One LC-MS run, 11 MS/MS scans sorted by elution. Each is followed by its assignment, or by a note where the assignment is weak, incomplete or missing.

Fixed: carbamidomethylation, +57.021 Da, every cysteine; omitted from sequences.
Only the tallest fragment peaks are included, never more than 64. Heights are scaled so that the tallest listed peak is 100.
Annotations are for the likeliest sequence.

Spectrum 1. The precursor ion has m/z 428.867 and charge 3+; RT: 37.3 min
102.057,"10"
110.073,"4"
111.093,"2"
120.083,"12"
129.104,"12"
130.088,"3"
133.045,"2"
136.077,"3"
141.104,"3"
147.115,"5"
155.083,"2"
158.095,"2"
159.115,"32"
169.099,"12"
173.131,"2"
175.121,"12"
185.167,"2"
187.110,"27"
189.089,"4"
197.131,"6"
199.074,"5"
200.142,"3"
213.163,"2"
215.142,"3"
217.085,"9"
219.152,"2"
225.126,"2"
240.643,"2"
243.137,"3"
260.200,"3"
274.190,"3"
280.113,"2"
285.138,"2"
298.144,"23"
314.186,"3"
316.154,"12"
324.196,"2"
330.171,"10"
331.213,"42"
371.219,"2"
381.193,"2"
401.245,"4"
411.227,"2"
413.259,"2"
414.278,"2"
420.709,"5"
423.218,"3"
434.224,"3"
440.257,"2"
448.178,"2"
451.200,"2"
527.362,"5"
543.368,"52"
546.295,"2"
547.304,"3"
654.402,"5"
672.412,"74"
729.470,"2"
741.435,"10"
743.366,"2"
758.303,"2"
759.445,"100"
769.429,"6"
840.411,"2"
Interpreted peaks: 147.115 y1 +K, 451.200 y4 +SCG, 758.303 y6 +CF, 448.178 y7(2+) +H, 130.088 y1-NH3, 187.110 y2-NH3, 225.126 b2-NH3, 110.073 immonium H, 120.083 immonium F
Candidate: QIFHCFSCGK picked at isotope +1 50%; else other 50%

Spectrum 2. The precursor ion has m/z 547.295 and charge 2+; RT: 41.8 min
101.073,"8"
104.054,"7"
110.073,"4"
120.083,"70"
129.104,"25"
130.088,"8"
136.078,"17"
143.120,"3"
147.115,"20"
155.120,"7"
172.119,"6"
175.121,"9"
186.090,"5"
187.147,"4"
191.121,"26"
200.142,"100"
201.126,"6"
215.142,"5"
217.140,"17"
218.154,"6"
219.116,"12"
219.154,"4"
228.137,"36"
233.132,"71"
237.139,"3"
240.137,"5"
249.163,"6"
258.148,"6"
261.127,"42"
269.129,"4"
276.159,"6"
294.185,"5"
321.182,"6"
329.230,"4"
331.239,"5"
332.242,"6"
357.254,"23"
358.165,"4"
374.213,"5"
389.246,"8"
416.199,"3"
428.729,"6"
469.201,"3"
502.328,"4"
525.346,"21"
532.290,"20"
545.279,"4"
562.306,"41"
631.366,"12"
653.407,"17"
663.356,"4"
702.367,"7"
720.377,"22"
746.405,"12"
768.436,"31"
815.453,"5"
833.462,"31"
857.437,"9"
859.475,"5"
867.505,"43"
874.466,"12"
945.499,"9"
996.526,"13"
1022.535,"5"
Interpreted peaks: 147.115 y1 +K, 294.185 y2 +F, 562.306 y5 +PGN, 663.356 y6 +T, 720.377 y7 +G, 833.462 y8 +L, 996.526 y9 +Y, 261.127 b2 +PY, 374.213 b3 +L, 129.104 y1-H2O, 130.088 y1-NH3, 545.279 y5-NH3, 702.367 y7-H2O, 815.453 y8-H2O, 233.132 a2, 269.129 internal PGN, 416.199 internal PGNF, 120.083 immonium F, 136.078 immonium Y
Candidate: PYLGTPGNFK 99%
Molecular formula: C52H76N12O14; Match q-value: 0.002

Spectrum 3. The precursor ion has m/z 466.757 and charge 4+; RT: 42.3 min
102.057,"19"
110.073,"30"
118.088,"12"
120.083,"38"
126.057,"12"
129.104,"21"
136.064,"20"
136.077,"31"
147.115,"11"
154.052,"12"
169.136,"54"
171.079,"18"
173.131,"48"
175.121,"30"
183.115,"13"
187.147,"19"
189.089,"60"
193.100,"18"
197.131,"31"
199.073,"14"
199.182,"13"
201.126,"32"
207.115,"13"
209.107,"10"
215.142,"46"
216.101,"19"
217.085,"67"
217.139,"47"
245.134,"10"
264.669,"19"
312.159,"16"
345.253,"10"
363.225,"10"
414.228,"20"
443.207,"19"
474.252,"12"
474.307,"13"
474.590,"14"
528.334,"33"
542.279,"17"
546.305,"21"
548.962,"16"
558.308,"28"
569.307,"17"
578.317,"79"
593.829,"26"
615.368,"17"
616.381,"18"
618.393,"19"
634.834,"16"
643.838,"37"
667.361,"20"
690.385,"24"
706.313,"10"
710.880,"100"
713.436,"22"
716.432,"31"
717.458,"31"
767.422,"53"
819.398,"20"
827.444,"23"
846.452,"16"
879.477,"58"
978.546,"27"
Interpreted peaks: 175.121 y1 +R, 528.334 y4 +PQK, 264.669 y4(2+), 615.368 y5 +S, 879.477 y7 +YT, 978.546 y8 +V, 558.308 y9(2+) +H, 593.829 y10(2+) +A, 667.361 y11(2+) +F, 710.880 y12(2+) +S, 474.252 y12(3+), 767.422 y13(2+) +I, 201.126 b2 +LS, 183.115 b2-H2O, 312.159 b3-H2O, 173.131 a2, 443.207 internal SFAH, 102.057 immonium E, 110.073 immonium H, 120.083 immonium F, 136.077 immonium Y, 474.590 y12(3+) iso1
Candidate: LSEISFAHVYTSPQKR picked at isotope +1 99%
Molecular formula: C84H131N23O25; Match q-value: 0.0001

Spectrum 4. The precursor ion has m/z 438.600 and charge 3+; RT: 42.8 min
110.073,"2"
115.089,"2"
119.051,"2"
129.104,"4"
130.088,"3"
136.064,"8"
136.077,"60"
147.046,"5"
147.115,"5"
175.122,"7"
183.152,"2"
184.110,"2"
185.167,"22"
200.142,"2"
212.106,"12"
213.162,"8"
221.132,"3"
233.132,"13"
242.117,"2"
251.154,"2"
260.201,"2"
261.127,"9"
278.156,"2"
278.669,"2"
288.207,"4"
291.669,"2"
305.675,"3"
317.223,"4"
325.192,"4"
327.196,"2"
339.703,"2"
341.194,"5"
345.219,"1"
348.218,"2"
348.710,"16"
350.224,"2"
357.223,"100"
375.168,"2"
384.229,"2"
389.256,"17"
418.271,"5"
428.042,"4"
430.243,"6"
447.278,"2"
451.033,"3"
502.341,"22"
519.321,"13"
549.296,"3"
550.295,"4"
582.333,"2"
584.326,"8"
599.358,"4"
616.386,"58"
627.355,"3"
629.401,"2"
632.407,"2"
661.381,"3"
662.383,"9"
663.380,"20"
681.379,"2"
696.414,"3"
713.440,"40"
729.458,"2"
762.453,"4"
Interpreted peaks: 147.115 y1 +K, 260.201 y2 +L, 317.223 y3 +G, 418.271 y4 +T, 519.321 y5 +T, 632.407 y6 +I, 729.458 y7 +P, 213.162 b2 +VL, 350.224 b3 +H, 584.326 b5 +YA, 681.379 b6 +P, 341.194 b6(2+), 129.104 y1-H2O, 130.088 y1-NH3, 185.167 a2, 110.073 immonium H, 136.077 immonium Y
Candidate: VLHYAPITTGLK picked at isotope +1 99%
Molecular formula: C62H101N15O16; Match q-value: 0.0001

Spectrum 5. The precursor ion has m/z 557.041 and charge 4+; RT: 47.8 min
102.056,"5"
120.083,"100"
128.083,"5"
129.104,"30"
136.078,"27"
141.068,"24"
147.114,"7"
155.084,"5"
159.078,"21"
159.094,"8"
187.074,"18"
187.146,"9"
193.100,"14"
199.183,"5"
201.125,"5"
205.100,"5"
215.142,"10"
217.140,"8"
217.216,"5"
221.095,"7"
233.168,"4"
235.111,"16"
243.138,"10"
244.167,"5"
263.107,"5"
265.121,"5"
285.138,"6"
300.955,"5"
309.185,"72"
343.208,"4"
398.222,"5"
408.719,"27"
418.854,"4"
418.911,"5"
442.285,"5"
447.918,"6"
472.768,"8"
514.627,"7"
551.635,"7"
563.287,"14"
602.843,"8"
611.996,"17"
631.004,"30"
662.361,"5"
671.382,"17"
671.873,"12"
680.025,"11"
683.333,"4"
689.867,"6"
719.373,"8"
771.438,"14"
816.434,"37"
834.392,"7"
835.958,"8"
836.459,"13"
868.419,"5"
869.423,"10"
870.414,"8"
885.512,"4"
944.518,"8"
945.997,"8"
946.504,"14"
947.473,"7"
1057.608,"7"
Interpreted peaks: 563.287 y5, 719.373 y7 +GV, 816.434 y8 +P, 408.719 y8(2+), 944.518 y9 +K, 472.768 y9(2+), 1057.608 y10 +I, 602.843 y11(2+) +F, 671.382 y12(2+) +H, 447.918 y12(3+), 771.438 y14(2+) +SI, 514.627 y14(3+), 835.958 y15(2+) +E, 611.996 y16(3+) +Y, 945.997 y17(2+) +G, 631.004 y17(3+), 680.025 y18(3+) +F, 187.074 b2 +AD, 662.361 y12-H2O(2+), 159.078 a2, 155.084 internal PG, 193.100 internal GY-CO, 201.125 internal SI, 205.100 internal FG, 221.095 internal GY, 235.111 internal DF-CO, 263.107 internal DF, 285.138 internal HF, 398.222 internal IHF, 102.056 immonium E, 120.083 immonium F, 136.078 immonium Y, 836.459 y15(2+) iso1, 946.504 y17(2+) iso1
Candidate: ADFGYESIHFIKPGVGETTR picked at isotope +1 99%
Molecular formula: C101H150N26O31; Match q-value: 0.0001

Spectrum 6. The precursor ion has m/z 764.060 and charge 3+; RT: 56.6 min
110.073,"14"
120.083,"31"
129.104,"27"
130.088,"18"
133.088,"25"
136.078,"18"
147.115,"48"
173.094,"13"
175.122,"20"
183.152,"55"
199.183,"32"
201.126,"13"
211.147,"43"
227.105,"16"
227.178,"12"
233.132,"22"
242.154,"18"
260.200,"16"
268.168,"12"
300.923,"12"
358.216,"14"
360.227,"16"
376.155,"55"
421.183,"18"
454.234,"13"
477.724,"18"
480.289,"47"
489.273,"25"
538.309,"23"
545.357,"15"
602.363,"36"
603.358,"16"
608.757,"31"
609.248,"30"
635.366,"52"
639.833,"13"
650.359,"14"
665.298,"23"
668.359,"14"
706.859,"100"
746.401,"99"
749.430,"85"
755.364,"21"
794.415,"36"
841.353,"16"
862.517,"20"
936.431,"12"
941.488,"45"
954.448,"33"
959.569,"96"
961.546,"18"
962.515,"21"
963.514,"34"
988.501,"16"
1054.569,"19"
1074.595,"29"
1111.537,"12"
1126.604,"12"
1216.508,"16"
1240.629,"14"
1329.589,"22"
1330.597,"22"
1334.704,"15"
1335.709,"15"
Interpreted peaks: 147.115 y1 +K, 360.227 y4 +AAA, 489.273 y5 +E, 602.363 y6 +I, 749.430 y7 +F, 862.517 y8 +L, 959.569 y9 +P, 480.289 y9(2+), 1074.595 y10 +D, 1334.704 y12 +PY, 211.147 b2 +LP, 954.448 b8, 477.724 b8(2+), 1329.589 b11 +PYD, 665.298 b11(2+), 129.104 y1-H2O, 130.088 y1-NH3, 201.126 y2-NH3, 936.431 b8-H2O, 183.152 a2, 358.216 internal PLF, 376.155 internal PYD, 110.073 immonium H, 120.083 immonium F, 136.078 immonium Y, 1330.597 b11 iso1, 1335.709 y12 iso1
Candidate: LPEFDHNTPYDPLFIEAAAK picked at isotope +2 90%
Molecular formula: C107H154N24O32; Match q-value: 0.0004

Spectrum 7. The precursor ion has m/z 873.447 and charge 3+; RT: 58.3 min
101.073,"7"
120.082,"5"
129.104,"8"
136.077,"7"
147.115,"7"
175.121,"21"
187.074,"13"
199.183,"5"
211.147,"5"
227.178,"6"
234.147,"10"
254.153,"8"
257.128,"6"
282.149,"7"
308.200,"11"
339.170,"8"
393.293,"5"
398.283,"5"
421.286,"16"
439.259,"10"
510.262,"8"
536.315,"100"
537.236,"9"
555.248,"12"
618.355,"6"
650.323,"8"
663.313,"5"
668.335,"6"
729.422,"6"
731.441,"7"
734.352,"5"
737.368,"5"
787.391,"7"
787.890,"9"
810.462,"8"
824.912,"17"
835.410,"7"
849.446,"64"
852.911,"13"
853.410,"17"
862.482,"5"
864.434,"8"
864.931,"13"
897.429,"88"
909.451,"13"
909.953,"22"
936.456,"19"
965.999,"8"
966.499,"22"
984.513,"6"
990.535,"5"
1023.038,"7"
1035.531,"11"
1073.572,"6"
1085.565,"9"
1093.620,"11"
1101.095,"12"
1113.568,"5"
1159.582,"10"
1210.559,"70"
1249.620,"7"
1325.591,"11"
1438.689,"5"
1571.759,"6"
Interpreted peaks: 147.115 y1 +K, 234.147 y2 +S, 510.262 y4 +FE, 966.499 y8, 1113.568 y9 +F, 787.391 y14(2+), 852.911 y15(2+) +M, 909.451 y16(2+) +I, 965.999 y17(2+) +I, 187.074 b2 +EG, 129.104 y1-H2O, 282.149 b3-H2O, 339.170 b4-H2O, 555.248 b6-H2O, 668.335 b7-H2O, 101.073 immonium Q, 120.082 immonium F, 787.890 y14(2+) iso1, 853.410 y15(2+) iso1, 909.953 y16(2+) iso1
Candidate: EGIGDTLIIMTGNSTFAEQKFESK picked at isotope +2 85%; else EGIGDTLIIMTGN[+0.9840]STFAEQKFESK picked at isotope +1 5%
The 1 Da shift has two readings: isotope or deamidation.
Molecular formula: C114H182N28O40S; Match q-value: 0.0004

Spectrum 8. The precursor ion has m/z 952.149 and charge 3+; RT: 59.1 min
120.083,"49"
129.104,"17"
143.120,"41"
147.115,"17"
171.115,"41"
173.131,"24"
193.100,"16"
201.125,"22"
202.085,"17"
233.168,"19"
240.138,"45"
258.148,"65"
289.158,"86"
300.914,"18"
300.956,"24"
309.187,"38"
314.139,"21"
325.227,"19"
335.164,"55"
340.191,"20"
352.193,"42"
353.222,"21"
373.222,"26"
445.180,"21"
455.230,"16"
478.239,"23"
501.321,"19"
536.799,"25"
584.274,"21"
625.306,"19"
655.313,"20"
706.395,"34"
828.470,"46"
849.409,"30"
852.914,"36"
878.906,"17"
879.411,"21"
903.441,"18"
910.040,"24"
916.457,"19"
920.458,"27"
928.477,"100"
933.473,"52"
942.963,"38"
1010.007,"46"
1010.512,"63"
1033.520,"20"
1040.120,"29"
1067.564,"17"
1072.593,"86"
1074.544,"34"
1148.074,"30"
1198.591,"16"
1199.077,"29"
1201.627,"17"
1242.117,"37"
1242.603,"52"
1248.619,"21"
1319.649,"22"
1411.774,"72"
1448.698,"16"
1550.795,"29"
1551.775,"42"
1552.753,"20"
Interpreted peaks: 373.222 y3 +PTR, 501.321 y4 +K, 828.470 y7 +PTE, 1072.593 y9 +PF, 536.799 y9(2+), 1201.627 y10 +E, 1411.774 y12 +PL, 706.395 y12(2+), 928.477 y16(2+), 1010.007 y17(2+) +Y, 1074.544 y18(2+) +E, 1148.074 y19(2+) +F, 1198.591 y20(2+) +T, 1242.117 y21(2+) +S, 171.115 b2 +GL, 258.148 b3 +S, 240.138 b3-H2O, 353.222 b4-H2O, 143.120 a2, 314.139 internal PSE, 340.191 internal PLE, 445.180 internal PSEM, 120.083 immonium F, 1010.512 y17(2+) iso1
Candidate: GLSISTFEYPSEMPLEPFPTEKPTR picked at isotope +1 99%
Molecular formula: C130H197N29O41S; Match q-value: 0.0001

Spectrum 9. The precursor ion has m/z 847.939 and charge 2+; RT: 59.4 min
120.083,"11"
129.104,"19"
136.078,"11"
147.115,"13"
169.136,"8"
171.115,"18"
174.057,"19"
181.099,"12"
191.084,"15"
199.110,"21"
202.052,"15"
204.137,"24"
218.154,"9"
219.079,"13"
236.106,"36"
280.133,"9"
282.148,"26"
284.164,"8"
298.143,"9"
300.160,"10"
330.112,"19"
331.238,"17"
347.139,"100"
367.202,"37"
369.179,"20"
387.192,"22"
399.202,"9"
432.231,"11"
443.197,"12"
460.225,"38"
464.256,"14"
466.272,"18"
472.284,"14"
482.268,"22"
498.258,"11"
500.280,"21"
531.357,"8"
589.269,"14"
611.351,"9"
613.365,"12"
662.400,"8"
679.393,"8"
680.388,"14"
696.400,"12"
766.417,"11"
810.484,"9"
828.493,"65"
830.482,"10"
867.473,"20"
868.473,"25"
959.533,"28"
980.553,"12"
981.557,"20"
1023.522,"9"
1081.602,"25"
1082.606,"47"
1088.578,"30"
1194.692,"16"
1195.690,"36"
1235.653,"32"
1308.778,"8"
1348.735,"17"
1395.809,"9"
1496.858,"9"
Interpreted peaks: 147.115 y1 +K, 218.154 y2 +A, 331.238 y3 +I, 531.357 y5 +TV, 828.493 y8 +PAE, 959.533 y9 +M, 1088.578 y10 +E, 1235.653 y11 +F, 1348.735 y12 +L, 347.139 b2 +W[+31.9898]Q, 460.225 b3 +L, 129.104 y1-H2O, 810.484 y8-H2O, 330.112 b2-NH3, 443.197 b3-NH3, 191.084 a1, 432.231 a3, 280.133 internal PAE-H2O, 298.143 internal PAE, 498.258 internal PAETV, 611.351 internal PAETVI, 120.083 immonium F
Candidate: W[+31.9898]QLFEMPAETVIAK 90%
Molecular formula: C78H119N17O23S; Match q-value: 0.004

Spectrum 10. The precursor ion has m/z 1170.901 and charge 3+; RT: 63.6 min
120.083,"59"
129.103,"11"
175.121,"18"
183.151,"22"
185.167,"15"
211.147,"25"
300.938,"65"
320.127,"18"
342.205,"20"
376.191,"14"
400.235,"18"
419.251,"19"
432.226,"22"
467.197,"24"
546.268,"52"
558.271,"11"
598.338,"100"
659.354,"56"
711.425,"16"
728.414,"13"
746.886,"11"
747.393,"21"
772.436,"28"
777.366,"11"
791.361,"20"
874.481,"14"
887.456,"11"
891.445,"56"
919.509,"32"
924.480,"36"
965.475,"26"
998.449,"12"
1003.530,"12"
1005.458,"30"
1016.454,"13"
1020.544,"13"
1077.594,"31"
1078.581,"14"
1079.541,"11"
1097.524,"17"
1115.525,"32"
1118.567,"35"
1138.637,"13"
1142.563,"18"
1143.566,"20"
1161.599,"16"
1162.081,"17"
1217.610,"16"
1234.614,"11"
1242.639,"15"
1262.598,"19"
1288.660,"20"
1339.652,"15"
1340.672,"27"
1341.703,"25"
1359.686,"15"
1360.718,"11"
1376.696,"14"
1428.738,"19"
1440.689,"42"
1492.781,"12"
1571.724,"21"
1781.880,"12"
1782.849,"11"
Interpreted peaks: 175.121 y1 +R, 432.226 y4 +GAE, 546.268 y5 +N, 659.354 y6 +I, 772.436 y7 +I, 919.509 y8 +F, 1020.544 y9 +T, 1077.594 y10 +G, 1339.652 y12 +DM[+15.9949], 1440.689 y13 +T, 1571.724 y14 +M, 1781.880 y16 +PL, 891.445 y16(2+), 1016.454 b9, 1115.525 b10 +V, 558.271 b10(2+), 1262.598 b11 +F, 791.361 b14(2+) +FGD, 1003.530 y9-NH3, 1376.696 y13-CH4SO, 777.366 y14-H2O(2+), 998.449 b9-H2O, 1097.524 b10-H2O, 1234.614 a11, 320.127 internal FGD, 376.191 internal EVF, 467.197 internal FFGD, 120.083 immonium F
Candidate: ETGEVKDQEVFFGDFPLMTDM[+15.9949]GTFIINGAER picked at isotope +1 99%
Molecular formula: C155H233N37O52S2; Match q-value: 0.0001

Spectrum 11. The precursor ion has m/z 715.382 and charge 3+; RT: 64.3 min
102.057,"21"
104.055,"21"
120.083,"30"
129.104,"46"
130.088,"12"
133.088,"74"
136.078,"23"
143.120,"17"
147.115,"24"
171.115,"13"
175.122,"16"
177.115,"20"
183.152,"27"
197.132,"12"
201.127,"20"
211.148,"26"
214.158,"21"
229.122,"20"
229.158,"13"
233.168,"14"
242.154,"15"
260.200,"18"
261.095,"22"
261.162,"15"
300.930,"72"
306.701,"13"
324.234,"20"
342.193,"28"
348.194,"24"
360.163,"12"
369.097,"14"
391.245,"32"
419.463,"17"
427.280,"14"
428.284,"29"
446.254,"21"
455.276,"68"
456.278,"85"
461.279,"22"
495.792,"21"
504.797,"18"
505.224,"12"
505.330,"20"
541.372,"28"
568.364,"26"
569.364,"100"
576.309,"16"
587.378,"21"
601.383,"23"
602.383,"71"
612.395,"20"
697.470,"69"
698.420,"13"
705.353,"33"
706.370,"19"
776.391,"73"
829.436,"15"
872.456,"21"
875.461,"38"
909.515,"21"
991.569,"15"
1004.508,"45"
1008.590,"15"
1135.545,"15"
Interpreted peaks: 147.115 y1 +K, 348.194 y3 +SN, 461.279 y4 +L, 576.309 y5 +D, 705.353 y6 +E, 776.391 y7 +A, 875.461 y8 +V, 1004.508 y9 +E, 1135.545 y10 +M, 242.154 b2 +QI, 909.515 b8, 1008.590 b9 +V, 504.797 b9(2+), 129.104 y1-H2O, 130.088 y1-NH3, 261.162 b5-NH3(2+), 446.254 b8-H2O(2+), 991.569 b9-NH3, 495.792 b9-H2O(2+), 214.158 a2, 360.163 internal EVM, 102.057 immonium E, 104.055 immonium M
Candidate: QIAKPIEEVMEVAEDLSNK picked at isotope +1 99%
Molecular formula: C92H155N23O33S; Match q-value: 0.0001

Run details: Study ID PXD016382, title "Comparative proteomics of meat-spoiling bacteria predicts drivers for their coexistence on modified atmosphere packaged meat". The sample: material: bacterial cells; medium: meat simulation medium; time: exponential growth phase. Proteins were cut into peptides with trypsin. Data were collected with HCD fragmentation on Q Exactive HF-X.